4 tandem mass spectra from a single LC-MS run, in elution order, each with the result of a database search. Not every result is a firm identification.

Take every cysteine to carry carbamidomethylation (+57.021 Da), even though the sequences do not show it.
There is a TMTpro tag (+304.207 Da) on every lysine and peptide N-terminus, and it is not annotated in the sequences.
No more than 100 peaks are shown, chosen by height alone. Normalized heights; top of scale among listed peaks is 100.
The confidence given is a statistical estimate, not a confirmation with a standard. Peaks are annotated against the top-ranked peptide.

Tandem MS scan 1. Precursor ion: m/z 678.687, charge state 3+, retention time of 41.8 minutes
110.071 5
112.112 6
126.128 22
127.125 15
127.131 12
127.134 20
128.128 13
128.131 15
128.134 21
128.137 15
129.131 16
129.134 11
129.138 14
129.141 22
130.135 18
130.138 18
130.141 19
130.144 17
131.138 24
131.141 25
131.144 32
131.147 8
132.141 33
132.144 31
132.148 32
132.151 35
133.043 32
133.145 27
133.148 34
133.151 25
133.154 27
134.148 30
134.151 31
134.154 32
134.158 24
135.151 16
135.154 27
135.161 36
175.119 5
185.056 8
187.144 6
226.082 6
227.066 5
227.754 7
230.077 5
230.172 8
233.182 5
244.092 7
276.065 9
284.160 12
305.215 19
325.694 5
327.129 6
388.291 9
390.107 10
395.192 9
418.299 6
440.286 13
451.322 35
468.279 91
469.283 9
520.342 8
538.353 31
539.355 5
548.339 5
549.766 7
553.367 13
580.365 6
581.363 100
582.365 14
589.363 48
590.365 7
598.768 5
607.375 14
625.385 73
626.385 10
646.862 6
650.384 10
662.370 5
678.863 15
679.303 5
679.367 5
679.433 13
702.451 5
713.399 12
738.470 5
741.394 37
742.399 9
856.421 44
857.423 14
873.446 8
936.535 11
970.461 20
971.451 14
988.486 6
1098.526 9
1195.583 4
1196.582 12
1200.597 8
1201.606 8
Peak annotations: 581.363 [b2+], 468.279 [b1+], 625.385 [y3+], 856.421 [b4+], 741.394 [b3+], 135.161 [reporter ion], 132.151 [reporter ion], 451.322 [y1+], 133.148 [reporter ion], 132.141 [reporter ion], 132.148 [reporter ion], 133.043 [Imm-C(cam)], 131.144 [reporter ion], 134.154 [reporter ion], 132.144 [reporter ion], 134.151 [reporter ion], 538.353 [y2+], 134.148 [reporter ion], 133.154 [reporter ion], 133.145 [reporter ion], 135.154 [reporter ion], 133.151 [reporter ion], 131.141 [reporter ion], 131.138 [reporter ion], 134.158 [reporter ion], 129.141 [reporter ion], 126.128 [reporter ion], 128.134 [reporter ion], 970.461 [b5+], 127.134 [reporter ion], 130.141 [reporter ion], 305.215 [whole tag], 130.135 [reporter ion], 130.138 [reporter ion], 130.144 [reporter ion], 129.131 [reporter ion], 135.151 [reporter ion], 128.137 [reporter ion], 127.125 [reporter ion], 128.131 [reporter ion], 582.365 [b2+ iso1], 129.138 [reporter ion], 607.375 [y3-H2O+], 857.423 [b4+ iso1], 440.286 [a1+], 128.128 [reporter ion], 553.367 [a2+], 713.399 [a3+], 127.131 [reporter ion], 284.160 [internal T[-18.0106]IS], 129.134 [reporter ion], 936.535 [y6+], 626.385 [y3+ iso1], 390.107 [internal CDN], 742.399 [b3+ iso1], 276.065 [internal CD], 469.283 [b1+ iso1], 1098.526 [b6+], 131.147 [reporter ion], 520.342 [y2-H2O+], 244.092 [internal QD], 327.129 [internal QDT[-18.0106]], 738.470 [y4+], 230.077 [internal DN], 539.355 [y2+ iso1]
Top candidate: YICDNQDT[-18.0106]ISSK (0.85)

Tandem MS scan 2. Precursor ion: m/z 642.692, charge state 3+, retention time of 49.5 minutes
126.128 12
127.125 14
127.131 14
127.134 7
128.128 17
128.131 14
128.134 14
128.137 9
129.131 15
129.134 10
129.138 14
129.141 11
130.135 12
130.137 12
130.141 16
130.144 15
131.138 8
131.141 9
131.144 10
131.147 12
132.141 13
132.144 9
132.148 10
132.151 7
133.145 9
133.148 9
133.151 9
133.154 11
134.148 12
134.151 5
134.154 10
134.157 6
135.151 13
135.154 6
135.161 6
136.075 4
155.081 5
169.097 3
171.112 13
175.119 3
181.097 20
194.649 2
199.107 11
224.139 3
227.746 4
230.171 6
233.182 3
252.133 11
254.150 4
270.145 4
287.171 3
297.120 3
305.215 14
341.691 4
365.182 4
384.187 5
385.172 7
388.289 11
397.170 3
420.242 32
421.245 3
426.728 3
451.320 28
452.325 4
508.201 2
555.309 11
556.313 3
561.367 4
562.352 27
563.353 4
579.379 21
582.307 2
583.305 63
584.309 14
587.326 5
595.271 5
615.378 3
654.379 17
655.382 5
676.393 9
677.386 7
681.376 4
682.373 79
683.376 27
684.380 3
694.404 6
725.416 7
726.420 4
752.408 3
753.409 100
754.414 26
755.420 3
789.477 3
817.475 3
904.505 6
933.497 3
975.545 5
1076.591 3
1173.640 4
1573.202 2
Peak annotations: 753.409 [b4+], 682.373 [b3+], 583.305 [b2+], 420.242 [b1+], 451.320 [y1+], 562.352 [y2-NH3+], 683.376 [b3+ iso1], 754.414 [b4+ iso1], 579.379 [y2+], 181.097 [internal PT-H2O], 128.128 [reporter ion], 654.379 [a3+], 130.141 [reporter ion], 130.144 [reporter ion], 129.131 [reporter ion], 127.131 [reporter ion], 305.215 [whole tag], 584.309 [b2+ iso1], 127.125 [reporter ion], 128.134 [reporter ion], 128.131 [reporter ion], 129.138 [reporter ion], 135.151 [reporter ion], 171.112 [internal VA], 132.141 [reporter ion], 134.148 [reporter ion], 126.128 [reporter ion], 130.137 [reporter ion], 130.135 [reporter ion], 131.147 [reporter ion], 199.107 [internal PT], 555.309 [a2+], 133.154 [reporter ion], 252.133 [internal APT-H2O], 129.141 [reporter ion], 129.134 [reporter ion], 132.148 [reporter ion], 131.144 [reporter ion], 134.154 [reporter ion], 128.137 [reporter ion], 133.151 [reporter ion], 676.393 [y3-H2O+], 132.144 [reporter ion], 133.145 [reporter ion], 131.141 [reporter ion], 133.148 [reporter ion], 131.138 [reporter ion], 127.134 [reporter ion], 132.151 [reporter ion], 725.416 [a4+], 677.386 [y3-NH3+], 135.161 [reporter ion], 135.154 [reporter ion], 904.505 [y5+], 694.404 [y3+], 134.157 [reporter ion], 975.545 [y6+], 595.271 [internal PTAN[-17.0265]LD], 655.382 [a3+ iso1], 587.326 [y8++], 134.151 [reporter ion], 136.075 [Imm-Y], 561.367 [y2-H2O+], 563.353 [y2-NH3+ iso1], 726.420 [a4+ iso1], 270.145 [internal APT], 452.325 [y1+ iso1], 1173.640 [y8+], 684.380 [b3+ iso2], 755.420 [b4+ iso2], 789.477 [y4-H2O+], 169.097 [internal AP], 397.170 [internal AN[-17.0265]LD], 556.313 [a2+ iso1], 421.245 [b1+ iso1], 933.497 [b6-H2O+], 1076.591 [y7+]
Top candidate: DYVAPTAN[-17.0265]LDQK (0.40)

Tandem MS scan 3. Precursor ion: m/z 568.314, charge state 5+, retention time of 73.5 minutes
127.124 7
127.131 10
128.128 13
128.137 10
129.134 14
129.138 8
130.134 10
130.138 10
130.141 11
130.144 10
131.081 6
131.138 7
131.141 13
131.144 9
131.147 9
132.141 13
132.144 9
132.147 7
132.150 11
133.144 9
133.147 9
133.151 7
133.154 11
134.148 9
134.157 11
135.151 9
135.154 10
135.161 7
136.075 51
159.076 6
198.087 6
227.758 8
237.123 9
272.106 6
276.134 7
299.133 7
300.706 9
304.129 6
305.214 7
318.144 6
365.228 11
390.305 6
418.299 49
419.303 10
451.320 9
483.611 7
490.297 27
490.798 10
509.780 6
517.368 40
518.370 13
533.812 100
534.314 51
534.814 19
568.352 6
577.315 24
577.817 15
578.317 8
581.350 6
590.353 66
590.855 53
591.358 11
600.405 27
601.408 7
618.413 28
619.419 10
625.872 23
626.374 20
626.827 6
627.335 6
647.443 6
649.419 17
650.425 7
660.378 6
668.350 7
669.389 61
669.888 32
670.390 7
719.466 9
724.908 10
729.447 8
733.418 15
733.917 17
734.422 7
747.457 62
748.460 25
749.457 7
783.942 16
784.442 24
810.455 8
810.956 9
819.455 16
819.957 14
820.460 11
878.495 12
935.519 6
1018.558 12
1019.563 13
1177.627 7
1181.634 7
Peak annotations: 533.812 [y7++], 590.353 [y8++], 747.457 [b4+], 669.389 [y10++], 590.855 [y8++ iso1], 136.075 [Imm-Y], 534.314 [y7++ iso1], 418.299 [b1+], 517.368 [b2+], 669.888 [y10++ iso1], 618.413 [b3+], 600.405 [b3-H2O+], 490.297 [y6++], 748.460 [b4+ iso1], 784.442 [y12++ iso1], 625.872 [y9++], 626.374 [y9++ iso1], 534.814 [y7++ iso2], 649.419 [y3+], 733.917 [y11++ iso1], 819.455 [y13++], 783.942 [y12++], 733.418 [y11++], 819.957 [y13++ iso1], 129.134 [reporter ion], 518.370 [b2+ iso1], 128.128 [reporter ion], 1019.563 [b7-H2O+ iso1], 131.141 [reporter ion], 132.141 [reporter ion], 878.495 [b5+], 1018.558 [b7-H2O+], 134.157 [reporter ion], 133.154 [reporter ion], 591.358 [y8++ iso2], 132.150 [reporter ion], 820.460 [y13++ iso2], 130.141 [reporter ion], 130.134 [reporter ion], 130.138 [reporter ion], 724.908 [y11-NH3++], 490.798 [y6++ iso1], 619.419 [b3+ iso1], 130.144 [reporter ion], 128.137 [reporter ion], 127.131 [reporter ion], 135.154 [reporter ion], 419.303 [b1+ iso1], 719.466 [a4+], 451.320 [y1+], 133.147 [reporter ion], 132.144 [reporter ion], 131.147 [reporter ion], 810.956 [y13-H2O++ iso1], 131.144 [reporter ion], 133.144 [reporter ion], 135.151 [reporter ion], 134.148 [reporter ion], 129.138 [reporter ion], 810.455 [y13-H2O++], 729.447 [b4-H2O+], 132.147 [reporter ion], 749.457 [b4+ iso2], 601.408 [b3-H2O+ iso1], 133.151 [reporter ion], 650.425 [y3+ iso1], 734.422 [y11++ iso2], 670.390 [y10++ iso2], 127.124 [reporter ion], 305.214 [whole tag], 131.138 [reporter ion], 135.161 [reporter ion], 581.350 [y8-H2O++], 131.081 [internal GT-CO], 935.519 [b6+], 390.305 [a1+], 159.076 [internal GT], 660.378 [y10-H2O++]
Top candidate: LVTEMGTYATQSALSSSRPTK with an M+1 precursor (0.99)

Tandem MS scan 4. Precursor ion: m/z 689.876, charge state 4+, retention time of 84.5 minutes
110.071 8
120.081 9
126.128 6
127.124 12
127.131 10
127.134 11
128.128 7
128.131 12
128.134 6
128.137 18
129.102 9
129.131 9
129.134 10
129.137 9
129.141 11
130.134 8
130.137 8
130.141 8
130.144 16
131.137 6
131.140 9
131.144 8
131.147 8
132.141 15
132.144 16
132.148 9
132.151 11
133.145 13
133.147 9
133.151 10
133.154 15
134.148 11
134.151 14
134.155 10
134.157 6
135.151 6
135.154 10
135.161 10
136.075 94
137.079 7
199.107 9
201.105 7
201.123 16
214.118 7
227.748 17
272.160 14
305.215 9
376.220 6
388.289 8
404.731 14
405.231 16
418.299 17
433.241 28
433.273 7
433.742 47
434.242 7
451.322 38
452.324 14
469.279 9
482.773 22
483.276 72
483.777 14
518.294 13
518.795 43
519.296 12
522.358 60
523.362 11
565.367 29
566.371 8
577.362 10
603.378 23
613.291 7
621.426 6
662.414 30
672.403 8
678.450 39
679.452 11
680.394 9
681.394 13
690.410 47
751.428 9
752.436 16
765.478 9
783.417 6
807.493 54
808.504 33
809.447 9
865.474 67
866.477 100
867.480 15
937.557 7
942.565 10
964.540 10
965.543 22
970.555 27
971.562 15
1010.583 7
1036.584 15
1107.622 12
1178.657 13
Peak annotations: 136.075 [Imm-Y], 522.358 [y2+], 807.493 [b4+], 678.450 [b3+], 451.322 [y1+], 808.504 [b4+ iso1], 565.367 [b2+], 970.555 [b5+], 128.137 [reporter ion], 418.299 [b1+], 132.144 [reporter ion], 130.144 [reporter ion], 132.141 [reporter ion], 971.562 [b5+ iso1], 133.154 [reporter ion], 134.151 [reporter ion], 452.324 [y1+ iso1], 133.145 [reporter ion], 127.124 [reporter ion], 128.131 [reporter ion], 134.148 [reporter ion], 129.141 [reporter ion], 132.151 [reporter ion], 523.362 [y2+ iso1], 127.134 [reporter ion], 679.452 [b3+ iso1], 135.161 [reporter ion], 134.155 [reporter ion], 127.131 [reporter ion], 133.151 [reporter ion], 942.565 [a5+], 135.154 [reporter ion], 129.134 [reporter ion], 765.478 [y5+], 305.215 [whole tag], 129.131 [reporter ion], 120.081 [Imm-F], 131.140 [reporter ion], 133.147 [reporter ion], 132.148 [reporter ion], 129.137 [reporter ion], 131.144 [reporter ion], 130.134 [reporter ion], 131.147 [reporter ion], 566.371 [b2+ iso1], 130.141 [reporter ion], 130.137 [reporter ion], 128.128 [reporter ion], 1010.583 [y8+], 137.079 [Imm-Y iso1], 126.128 [reporter ion], 621.426 [y3+], 128.134 [reporter ion], 135.151 [reporter ion], 131.137 [reporter ion], 134.157 [reporter ion]
Top candidate: LFIEYPTGSGNVYSSASGVAK with an M+1 precursor (0.98)

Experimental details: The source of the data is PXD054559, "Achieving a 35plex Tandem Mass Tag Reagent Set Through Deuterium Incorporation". In terms of species, the sample is from Homo sapiens. The study extends TMTpro isobaric tagging to a 35-plex set by adding deuterium-containing reporter variants, normalising non-deuterated and deuterated channels as separate sub-plexes joined by a bridge channel. The approach was applied to compare protein expression between human cell lines and to a cysteine chemoproteomics experiment for compounds binding Pin1 cysteine-113. Experimental condition: material: cells. Proteins were cut into peptides with trypsin. Fragment ions were generated by HCD.